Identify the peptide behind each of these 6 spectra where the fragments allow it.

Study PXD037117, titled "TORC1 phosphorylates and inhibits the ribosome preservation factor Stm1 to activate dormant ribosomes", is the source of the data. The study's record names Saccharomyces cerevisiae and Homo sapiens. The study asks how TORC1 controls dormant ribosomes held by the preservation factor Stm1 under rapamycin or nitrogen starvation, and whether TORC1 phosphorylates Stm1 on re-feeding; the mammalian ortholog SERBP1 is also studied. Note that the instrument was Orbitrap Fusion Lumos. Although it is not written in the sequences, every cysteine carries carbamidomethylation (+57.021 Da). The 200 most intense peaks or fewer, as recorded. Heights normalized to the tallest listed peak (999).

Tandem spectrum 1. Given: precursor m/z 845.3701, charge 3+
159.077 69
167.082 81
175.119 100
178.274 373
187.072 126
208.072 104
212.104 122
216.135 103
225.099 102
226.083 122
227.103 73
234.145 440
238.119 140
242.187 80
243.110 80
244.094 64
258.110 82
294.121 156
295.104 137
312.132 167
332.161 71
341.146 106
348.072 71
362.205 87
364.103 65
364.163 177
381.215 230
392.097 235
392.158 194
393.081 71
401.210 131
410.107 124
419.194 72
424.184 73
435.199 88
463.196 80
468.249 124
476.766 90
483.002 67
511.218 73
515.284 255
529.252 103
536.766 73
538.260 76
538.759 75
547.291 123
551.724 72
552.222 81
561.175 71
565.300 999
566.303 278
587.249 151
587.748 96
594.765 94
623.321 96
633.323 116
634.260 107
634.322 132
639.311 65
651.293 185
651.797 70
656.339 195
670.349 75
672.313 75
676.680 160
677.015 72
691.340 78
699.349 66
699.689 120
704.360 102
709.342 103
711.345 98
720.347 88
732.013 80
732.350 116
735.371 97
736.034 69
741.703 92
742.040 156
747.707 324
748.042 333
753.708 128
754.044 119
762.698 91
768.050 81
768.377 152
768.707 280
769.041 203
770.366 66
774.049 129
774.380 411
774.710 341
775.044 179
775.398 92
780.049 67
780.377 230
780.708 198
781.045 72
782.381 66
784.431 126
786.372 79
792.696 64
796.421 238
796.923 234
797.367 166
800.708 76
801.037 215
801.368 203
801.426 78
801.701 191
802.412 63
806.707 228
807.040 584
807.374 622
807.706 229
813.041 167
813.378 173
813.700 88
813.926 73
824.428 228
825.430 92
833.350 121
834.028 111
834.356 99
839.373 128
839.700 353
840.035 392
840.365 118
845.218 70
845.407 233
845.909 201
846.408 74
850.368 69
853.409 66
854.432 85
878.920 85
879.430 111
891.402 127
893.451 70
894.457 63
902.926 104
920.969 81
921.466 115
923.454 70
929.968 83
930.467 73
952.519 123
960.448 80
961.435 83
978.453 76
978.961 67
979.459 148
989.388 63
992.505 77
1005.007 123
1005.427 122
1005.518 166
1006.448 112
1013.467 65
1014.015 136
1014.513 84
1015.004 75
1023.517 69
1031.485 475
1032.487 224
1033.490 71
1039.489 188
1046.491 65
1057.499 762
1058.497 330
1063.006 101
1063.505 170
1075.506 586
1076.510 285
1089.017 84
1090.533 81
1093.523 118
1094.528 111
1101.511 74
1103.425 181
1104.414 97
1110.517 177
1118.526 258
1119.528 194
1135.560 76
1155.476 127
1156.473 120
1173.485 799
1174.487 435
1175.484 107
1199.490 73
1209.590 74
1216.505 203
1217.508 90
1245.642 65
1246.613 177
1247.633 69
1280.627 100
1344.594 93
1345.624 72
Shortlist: {"QNS(+79.97)PAGNKENIKPNETS(+79.97)PSFSK": "high", "QNS(+79.97)PAGNKENIKPNET(+79.97)SPSFSK": "very low"}
Peak annotations (first sequence): 216.135 -> y(2)-18, 225.099 -> b(2)-18, 226.083 -> b(2)-17, 234.145 -> y(2), 243.110 -> b(2), 312.132 -> b(3)-98, 332.161 -> internal PSF, 341.146 -> internal PNE, 381.215 -> y(3), 392.097 -> b(3)-18, 393.081 -> b(3)-17, 410.107 -> b(3), 419.194 -> internal PSFS, 468.249 -> y(4), 538.260 -> y(10)-98^2, 538.759 -> y(10)-98^2 M+1, 547.291 -> y(5)-18, 551.724 -> b(10)-18^2, 552.222 -> b(10)-18^2 M+1, 561.175 -> b(5)-17, 565.300 -> y(5), 566.303 -> y(5) M+1, 587.249 -> y(10)^2, 587.748 -> y(10)^2 M+1, 634.322 -> y(6)-98, 651.293 -> y(11)^2, 651.797 -> y(11)^2 M+1, 672.313 -> b(12)-18^2, 735.371 -> y(7)-98, 833.350 -> y(7), 834.356 -> y(7) M+1, 839.373 -> precursor-18^3, 839.700 -> precursor-17^3, 840.035 -> precursor-17^3 M+1, 840.365 -> precursor-17^3 M+2, 929.968 -> y(17)-98^2, 930.467 -> y(17)-98^2 M+1, 978.453 -> y(9)-98, 989.388 -> b(9)-17, 1014.015 -> y(19)-98^2, 1014.513 -> y(19)-98^2 M+1, 1015.004 -> y(19)-98^2 M+2, 1063.006 -> y(19)^2, 1063.505 -> y(19)^2 M+1, 1075.506 -> y(10)-98, 1076.510 -> y(10)-98 M+1, 1103.425 -> b(10)-17, 1104.414 -> b(10)-17 M+1, 1135.560 -> b(11)-98, 1155.476 -> y(10)-18, 1156.473 -> y(10)-18 M+1, 1173.485 -> y(10), 1174.487 -> y(10) M+1, 1175.484 -> y(10) M+2, 1216.505 -> b(11)-17, 1217.508 -> b(11)-17 M+1, 1344.594 -> b(12)-17

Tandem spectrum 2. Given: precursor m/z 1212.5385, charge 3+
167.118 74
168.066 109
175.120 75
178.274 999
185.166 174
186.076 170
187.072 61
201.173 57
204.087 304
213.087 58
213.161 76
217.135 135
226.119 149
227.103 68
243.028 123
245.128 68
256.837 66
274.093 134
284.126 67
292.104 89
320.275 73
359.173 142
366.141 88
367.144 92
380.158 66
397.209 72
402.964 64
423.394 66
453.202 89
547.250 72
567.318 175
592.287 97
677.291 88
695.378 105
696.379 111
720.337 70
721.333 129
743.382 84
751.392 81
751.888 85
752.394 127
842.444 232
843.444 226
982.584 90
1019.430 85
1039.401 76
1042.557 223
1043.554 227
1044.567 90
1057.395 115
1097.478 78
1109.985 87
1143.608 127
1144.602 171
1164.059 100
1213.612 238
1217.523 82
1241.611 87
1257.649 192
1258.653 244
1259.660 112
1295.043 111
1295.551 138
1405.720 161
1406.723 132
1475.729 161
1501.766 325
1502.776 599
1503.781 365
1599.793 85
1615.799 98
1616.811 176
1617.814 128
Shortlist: unassigned

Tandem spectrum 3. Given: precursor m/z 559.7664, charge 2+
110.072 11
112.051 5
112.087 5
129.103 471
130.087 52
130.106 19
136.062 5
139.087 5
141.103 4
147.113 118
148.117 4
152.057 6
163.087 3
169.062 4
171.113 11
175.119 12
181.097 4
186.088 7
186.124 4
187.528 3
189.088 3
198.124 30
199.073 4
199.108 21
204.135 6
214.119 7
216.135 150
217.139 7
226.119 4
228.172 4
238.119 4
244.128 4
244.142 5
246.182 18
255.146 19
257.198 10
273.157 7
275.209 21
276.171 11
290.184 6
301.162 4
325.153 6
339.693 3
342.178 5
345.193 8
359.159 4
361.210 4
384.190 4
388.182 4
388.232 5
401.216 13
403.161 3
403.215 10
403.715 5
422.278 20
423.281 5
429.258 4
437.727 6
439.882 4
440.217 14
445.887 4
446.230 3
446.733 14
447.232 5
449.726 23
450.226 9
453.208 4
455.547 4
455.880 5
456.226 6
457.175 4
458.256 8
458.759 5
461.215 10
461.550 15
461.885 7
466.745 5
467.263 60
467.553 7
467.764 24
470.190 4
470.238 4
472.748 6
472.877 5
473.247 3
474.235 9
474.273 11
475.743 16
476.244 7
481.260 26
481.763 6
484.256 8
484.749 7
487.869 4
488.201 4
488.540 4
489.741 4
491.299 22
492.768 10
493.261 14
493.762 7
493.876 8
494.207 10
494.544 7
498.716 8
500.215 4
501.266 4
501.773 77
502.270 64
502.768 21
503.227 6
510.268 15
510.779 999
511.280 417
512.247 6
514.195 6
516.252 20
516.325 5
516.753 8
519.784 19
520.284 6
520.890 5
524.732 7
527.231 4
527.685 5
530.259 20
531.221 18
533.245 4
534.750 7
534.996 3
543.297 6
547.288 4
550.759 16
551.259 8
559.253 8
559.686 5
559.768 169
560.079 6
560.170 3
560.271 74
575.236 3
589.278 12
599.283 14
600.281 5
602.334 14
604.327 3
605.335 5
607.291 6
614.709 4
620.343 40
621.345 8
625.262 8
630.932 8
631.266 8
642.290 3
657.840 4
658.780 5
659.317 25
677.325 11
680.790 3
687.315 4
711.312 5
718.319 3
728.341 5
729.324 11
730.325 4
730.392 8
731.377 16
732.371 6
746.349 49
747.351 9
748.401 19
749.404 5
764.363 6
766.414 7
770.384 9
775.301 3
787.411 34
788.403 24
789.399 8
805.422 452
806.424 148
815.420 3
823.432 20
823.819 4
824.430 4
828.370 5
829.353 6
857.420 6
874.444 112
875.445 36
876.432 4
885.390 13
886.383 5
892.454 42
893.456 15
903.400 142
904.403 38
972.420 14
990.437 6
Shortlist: {"SKGQES(+79.97)FKK": "very high"}
Peak annotations: 129.103 -> y(1)-18, 130.087 -> y(1)-17, 130.106 -> y(1)-18 M+1, 147.113 -> y(1), 148.117 -> y(1) M+1, 186.088 -> internal GQ, 186.124 -> internal KG, 198.124 -> b(2)-18, 199.108 -> b(2)-17, 216.135 -> b(2), 217.139 -> b(2) M+1, 255.146 -> b(3)-18, 257.198 -> y(2)-18, 273.157 -> b(3), 275.209 -> y(2), 276.171 -> internal FK, 384.190 -> b(4)-17, 401.216 -> b(4), 403.215 -> y(7)-98^2, 403.715 -> y(7)-98^2 M+1, 422.278 -> y(3), 423.281 -> y(3) M+1, 437.727 -> b(8)-98^2, 467.263 -> y(8)-98^2, 467.764 -> y(8)-98^2 M+1, 491.299 -> y(4)-98, 502.270 -> a(5), 510.779 -> precursor-98^2, 511.280 -> precursor-98^2 M+1, 512.247 -> b(5)-18, 516.252 -> y(8)^2, 516.753 -> y(8)^2 M+1, 530.259 -> b(5), 550.759 -> precursor-18^2, 551.259 -> precursor-18^2 M+1, 559.768 -> precursor^2, 560.271 -> precursor^2 M+1, 589.278 -> y(4), 599.283 -> b(6)-98, 600.281 -> b(6)-98 M+1, 620.343 -> y(5)-98, 621.345 -> y(5)-98 M+1, 718.319 -> y(5), 746.349 -> b(7)-98, 747.351 -> b(7)-98 M+1, 748.401 -> y(6)-98, 749.404 -> y(6)-98 M+1, 805.422 -> y(7)-98, 806.424 -> y(7)-98 M+1, 828.370 -> y(6)-18, 829.353 -> y(6)-17, 874.444 -> b(8)-98, 875.445 -> b(8)-98 M+1, 885.390 -> y(7)-18, 886.383 -> y(7)-18 M+1, 903.400 -> y(7), 904.403 -> y(7) M+1, 972.420 -> b(8)

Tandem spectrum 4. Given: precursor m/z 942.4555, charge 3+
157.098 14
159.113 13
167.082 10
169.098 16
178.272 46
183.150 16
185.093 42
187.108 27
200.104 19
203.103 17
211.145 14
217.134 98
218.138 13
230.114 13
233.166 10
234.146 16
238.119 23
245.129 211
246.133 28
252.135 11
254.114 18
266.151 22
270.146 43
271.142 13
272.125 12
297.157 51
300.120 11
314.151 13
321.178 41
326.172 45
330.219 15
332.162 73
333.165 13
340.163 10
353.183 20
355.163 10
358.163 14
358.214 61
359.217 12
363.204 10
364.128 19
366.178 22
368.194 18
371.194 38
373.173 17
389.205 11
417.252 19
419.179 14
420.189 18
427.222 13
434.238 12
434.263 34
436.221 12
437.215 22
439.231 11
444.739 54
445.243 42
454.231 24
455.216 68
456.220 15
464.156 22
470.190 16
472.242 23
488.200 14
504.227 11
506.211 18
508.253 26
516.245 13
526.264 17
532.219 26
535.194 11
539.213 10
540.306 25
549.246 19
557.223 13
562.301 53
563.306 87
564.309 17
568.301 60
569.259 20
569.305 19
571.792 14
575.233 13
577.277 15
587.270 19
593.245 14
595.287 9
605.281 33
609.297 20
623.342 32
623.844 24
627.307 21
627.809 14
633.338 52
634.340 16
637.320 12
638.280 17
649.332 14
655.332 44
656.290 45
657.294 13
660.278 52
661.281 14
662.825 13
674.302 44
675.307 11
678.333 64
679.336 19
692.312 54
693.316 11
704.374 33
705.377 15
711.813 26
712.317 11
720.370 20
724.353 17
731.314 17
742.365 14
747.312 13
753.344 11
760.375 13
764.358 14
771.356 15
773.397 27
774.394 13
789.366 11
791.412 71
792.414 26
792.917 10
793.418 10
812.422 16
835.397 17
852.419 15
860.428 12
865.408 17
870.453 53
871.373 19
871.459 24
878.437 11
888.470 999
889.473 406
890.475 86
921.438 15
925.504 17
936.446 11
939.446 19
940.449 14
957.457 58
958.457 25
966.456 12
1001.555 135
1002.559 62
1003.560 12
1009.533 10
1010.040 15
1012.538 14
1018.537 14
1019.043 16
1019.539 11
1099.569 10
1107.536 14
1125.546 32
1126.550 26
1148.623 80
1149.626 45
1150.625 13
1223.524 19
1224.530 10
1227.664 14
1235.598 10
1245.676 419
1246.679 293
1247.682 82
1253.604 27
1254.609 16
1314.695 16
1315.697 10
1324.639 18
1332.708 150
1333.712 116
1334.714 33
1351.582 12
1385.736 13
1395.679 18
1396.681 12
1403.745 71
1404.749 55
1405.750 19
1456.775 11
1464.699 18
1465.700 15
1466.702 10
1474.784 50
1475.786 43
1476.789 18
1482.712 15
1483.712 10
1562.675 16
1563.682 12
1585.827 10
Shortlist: {"VSTTTDSPVS(+79.97)PAQAASPFIPLDELSSK": "high"}
Peak annotations: 157.098 -> internal SP-28, 159.113 -> a(2), 167.082 -> internal SP-18, 169.098 -> b(2)-18, 183.150 -> internal IP-28, 185.093 -> internal SP, 187.108 -> b(2), 200.104 -> internal AQ, 203.103 -> internal TT, 211.145 -> internal IP, 217.134 -> internal PF-28, 218.138 -> internal PF-28 M+1, 230.114 -> internal AAS, 234.146 -> y(2), 245.129 -> internal PF, 246.133 -> internal PF M+1, 270.146 -> b(3)-18, 271.142 -> internal AQA, 297.157 -> internal PAQ, 300.120 -> internal DSP, 314.151 -> internal SPF-18, 321.178 -> y(3), 326.172 -> internal PLD, 332.162 -> internal SPF, 333.165 -> internal SPF M+1, 358.163 -> internal LDE, 358.214 -> internal PFI, 359.217 -> internal PFI M+1, 364.128 -> internal PVS(+79.97), 368.194 -> internal PAQA, 371.194 -> b(4)-18, 389.205 -> b(4), 419.179 -> internal TTTD, 434.263 -> y(4), 436.221 -> y(8)-17^2, 439.231 -> internal PAQAA, 444.739 -> y(8)^2, 445.243 -> internal SPFI, 455.216 -> internal PLDE, 456.220 -> internal PLDE M+1, 464.156 -> internal S(+79.97)PAQ, 472.242 -> b(5)-18, 526.264 -> internal PAQAAS, 532.219 -> internal PVS(+79.97)PA, 563.306 -> y(5), 564.309 -> y(5) M+1, 568.301 -> internal PLDEL, 569.305 -> internal PLDEL M+1, 577.277 -> a(6), 587.270 -> b(6)-18, 605.281 -> b(6), 623.342 -> y(11)^2, 623.844 -> y(11)^2 M+1, 655.332 -> internal PLDELS, 660.278 -> internal PVS(+79.97)PAQ, 661.281 -> internal PVS(+79.97)PAQ M+1, 674.302 -> b(7)-18, 675.307 -> b(7)-18 M+1, 678.333 -> y(6), 679.336 -> y(6) M+1, 692.312 -> b(7), 693.316 -> b(7) M+1, 771.356 -> b(8)-18, 789.366 -> b(8), 791.412 -> y(7), 792.414 -> y(7) M+1, 793.418 -> y(7) M+2, 888.470 -> y(8), 889.473 -> y(8) M+1, 890.475 -> y(8) M+2, 936.446 -> precursor-18^3, 957.457 -> b(10)-98, 958.457 -> b(10)-98 M+1, 1001.555 -> y(9), 1002.559 -> y(9) M+1, 1003.560 -> y(9) M+2, 1018.537 -> y(20)-98^2, 1019.043 -> y(20)-98^2 M+1, 1019.539 -> y(20)-98^2 M+2, 1125.546 -> b(12)-98, 1126.550 -> b(12)-98 M+1, 1148.623 -> y(10), 1149.626 -> y(10) M+1, 1150.625 -> y(10) M+2, 1223.524 -> b(12), 1224.530 -> b(12) M+1, 1227.664 -> y(11)-18, 1245.676 -> y(11), 1246.679 -> y(11) M+1, 1247.682 -> y(11) M+2, 1253.604 -> b(13)-98, 1254.609 -> b(13)-98 M+1, 1314.695 -> y(12)-18, 1315.697 -> y(12)-18 M+1, 1324.639 -> b(14)-98, 1332.708 -> y(12), 1333.712 -> y(12) M+1, 1334.714 -> y(12) M+2, 1351.582 -> b(13), 1385.736 -> y(13)-18, 1395.679 -> b(15)-98, 1396.681 -> b(15)-98 M+1, 1403.745 -> y(13), 1404.749 -> y(13) M+1, 1405.750 -> y(13) M+2, 1456.775 -> y(14)-18, 1474.784 -> y(14), 1475.786 -> y(14) M+1, 1476.789 -> y(14) M+2, 1482.712 -> b(16)-98, 1483.712 -> b(16)-98 M+1, 1562.675 -> b(16)-18, 1563.682 -> b(16)-18 M+1, 1585.827 -> y(15)-17

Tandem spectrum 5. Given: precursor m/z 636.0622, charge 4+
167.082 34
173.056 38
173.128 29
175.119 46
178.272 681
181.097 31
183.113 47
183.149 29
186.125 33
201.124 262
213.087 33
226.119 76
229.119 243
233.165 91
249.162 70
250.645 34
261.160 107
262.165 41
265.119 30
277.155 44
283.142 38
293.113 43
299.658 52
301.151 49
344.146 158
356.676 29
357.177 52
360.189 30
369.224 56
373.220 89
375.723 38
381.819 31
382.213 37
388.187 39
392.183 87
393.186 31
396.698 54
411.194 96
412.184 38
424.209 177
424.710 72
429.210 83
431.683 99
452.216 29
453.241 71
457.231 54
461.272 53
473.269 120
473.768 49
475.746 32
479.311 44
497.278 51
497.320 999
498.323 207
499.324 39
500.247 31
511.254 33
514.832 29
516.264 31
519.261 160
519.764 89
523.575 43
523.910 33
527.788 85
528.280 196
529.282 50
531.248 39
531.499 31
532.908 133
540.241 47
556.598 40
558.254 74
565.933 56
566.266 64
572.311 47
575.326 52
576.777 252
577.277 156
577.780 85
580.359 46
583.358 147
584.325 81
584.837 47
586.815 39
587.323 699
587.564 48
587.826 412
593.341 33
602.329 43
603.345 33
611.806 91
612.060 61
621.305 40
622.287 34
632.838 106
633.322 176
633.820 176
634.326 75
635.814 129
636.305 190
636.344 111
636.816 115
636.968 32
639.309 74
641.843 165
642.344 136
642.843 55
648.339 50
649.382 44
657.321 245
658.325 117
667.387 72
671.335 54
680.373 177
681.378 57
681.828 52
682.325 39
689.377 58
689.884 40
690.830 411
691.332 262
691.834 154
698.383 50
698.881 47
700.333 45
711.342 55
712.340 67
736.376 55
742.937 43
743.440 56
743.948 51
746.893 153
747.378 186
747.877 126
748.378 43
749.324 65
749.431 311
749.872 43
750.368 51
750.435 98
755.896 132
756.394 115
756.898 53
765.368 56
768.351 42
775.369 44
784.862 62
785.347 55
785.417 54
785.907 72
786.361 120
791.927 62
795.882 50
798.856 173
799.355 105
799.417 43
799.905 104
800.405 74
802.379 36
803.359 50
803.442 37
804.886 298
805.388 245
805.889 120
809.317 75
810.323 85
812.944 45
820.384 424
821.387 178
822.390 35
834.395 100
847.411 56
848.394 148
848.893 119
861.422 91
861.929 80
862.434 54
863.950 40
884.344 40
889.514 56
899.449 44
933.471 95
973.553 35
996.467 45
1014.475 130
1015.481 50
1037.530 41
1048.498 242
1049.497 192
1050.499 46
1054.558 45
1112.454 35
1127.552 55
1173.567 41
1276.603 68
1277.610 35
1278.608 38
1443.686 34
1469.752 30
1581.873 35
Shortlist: {"GDKQVEYLDLDLDSGKST(+79.97)PPRK": "moderate", "GDKQVEYLDLDLDSGKS(+79.97)TPPRK": "very low"}
Peak annotations (first sequence): 173.056 -> b(2), 186.125 -> internal GK, 201.124 -> internal VE-28, 229.119 -> internal VE, 249.162 -> y(4)^2, 265.119 -> internal EY-28, 277.155 -> internal YL, 283.142 -> b(3)-18, 293.113 -> internal EY, 301.151 -> b(3), 344.146 -> internal DLD, 357.177 -> internal QVE, 360.189 -> internal SGKS, 388.187 -> internal DSGK, 392.183 -> internal VEY, 393.186 -> internal VEY M+1, 411.194 -> b(4)-18, 412.184 -> b(4)-17, 429.210 -> b(4), 457.231 -> internal LDLD, 475.746 -> y(8)^2, 479.311 -> y(4)-18, 497.320 -> y(4), 498.323 -> y(4) M+1, 499.324 -> y(4) M+2, 511.254 -> b(5)-17, 519.261 -> y(9)^2, 519.764 -> y(9)^2 M+1, 527.788 -> y(10)-98^2, 528.280 -> b(5), 529.282 -> b(5) M+1, 576.777 -> y(10)^2, 577.277 -> y(10)^2 M+1, 577.780 -> y(10)^2 M+2, 580.359 -> y(5)-98, 584.325 -> y(11)-98^2, 584.837 -> y(11)-98^2 M+1, 633.322 -> y(11)^2, 633.820 -> y(11)^2 M+1, 634.326 -> y(11)^2 M+2, 639.309 -> b(6)-18, 641.843 -> y(12)-98^2, 642.344 -> y(12)-98^2 M+1, 642.843 -> y(12)-98^2 M+2, 657.321 -> b(6), 658.325 -> b(6) M+1, 667.387 -> y(6)-98, 681.828 -> y(12)-18^2, 682.325 -> y(12)-18^2 M+1, 690.830 -> y(12)^2, 691.332 -> y(12)^2 M+1, 691.834 -> y(12)^2 M+2, 698.383 -> y(13)-98^2, 698.881 -> y(13)-98^2 M+1, 747.378 -> y(13)^2, 747.877 -> y(13)^2 M+1, 748.378 -> y(13)^2 M+2, 755.896 -> y(14)-98^2, 756.394 -> y(14)-98^2 M+1, 756.898 -> y(14)-98^2 M+2, 765.368 -> y(6), 795.882 -> y(14)-18^2, 802.379 -> b(7)-18, 803.359 -> b(7)-17, 804.886 -> y(14)^2, 805.388 -> y(14)^2 M+1, 805.889 -> y(14)^2 M+2, 820.384 -> b(7), 821.387 -> b(7) M+1, 822.390 -> b(7) M+2, 861.422 -> y(15)^2, 861.929 -> y(15)^2 M+1, 862.434 -> y(15)^2 M+2, 933.471 -> b(8), 1048.498 -> b(9), 1049.497 -> b(9) M+1, 1050.499 -> b(9) M+2, 1054.558 -> y(10)-98, 1276.603 -> b(11), 1277.610 -> b(11) M+1, 1278.608 -> b(11) M+2

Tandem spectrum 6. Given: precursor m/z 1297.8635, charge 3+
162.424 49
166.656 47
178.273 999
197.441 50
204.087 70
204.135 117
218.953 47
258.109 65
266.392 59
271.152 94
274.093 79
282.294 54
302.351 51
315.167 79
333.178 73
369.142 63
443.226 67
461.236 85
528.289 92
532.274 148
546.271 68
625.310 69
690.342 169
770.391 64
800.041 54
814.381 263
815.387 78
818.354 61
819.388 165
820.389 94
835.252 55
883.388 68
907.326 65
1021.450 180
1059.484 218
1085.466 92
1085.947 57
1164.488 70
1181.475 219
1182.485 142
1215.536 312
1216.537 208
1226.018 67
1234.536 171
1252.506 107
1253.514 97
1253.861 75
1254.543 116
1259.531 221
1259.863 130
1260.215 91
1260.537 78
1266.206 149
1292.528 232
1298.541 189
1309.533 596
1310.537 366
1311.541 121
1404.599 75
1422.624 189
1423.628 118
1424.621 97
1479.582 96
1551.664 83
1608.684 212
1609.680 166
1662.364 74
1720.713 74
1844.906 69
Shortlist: {"NRKEGGGDSSASS(+79.97)PTEEEQEQGEIGACSDEGTAQEGK": "moderate", "NRKEGGGDSSAS(+79.97)SPTEEEQEQGEIGACSDEGTAQEGK": "very low"}
Peak annotations (first sequence): 204.135 -> y(2), 258.109 -> internal EQ, 271.152 -> b(2), 315.167 -> y(3)-18, 333.178 -> y(3), 443.226 -> y(4)-18, 461.236 -> y(4), 528.289 -> b(4), 532.274 -> y(5), 625.310 -> b(6)-17, 690.342 -> y(7), 814.381 -> b(8), 815.387 -> b(8) M+1, 819.388 -> y(8), 820.389 -> y(8) M+1, 1021.450 -> y(10), 1059.484 -> b(11), 1181.475 -> y(11), 1182.485 -> y(11) M+1, 1215.536 -> b(13)-98, 1216.537 -> b(13)-98 M+1, 1252.506 -> y(12), 1253.514 -> y(12) M+1, 1259.863 -> y(36)^3, 1260.215 -> y(36)^3 M+1, 1260.537 -> y(36)^3 M+2, 1309.533 -> y(13), 1310.537 -> y(13) M+1, 1311.541 -> y(13) M+2, 1404.599 -> y(14)-18, 1422.624 -> y(14), 1423.628 -> y(14) M+1, 1424.621 -> y(14) M+2, 1479.582 -> b(28)^2, 1551.664 -> y(15), 1608.684 -> y(16), 1609.680 -> y(16) M+1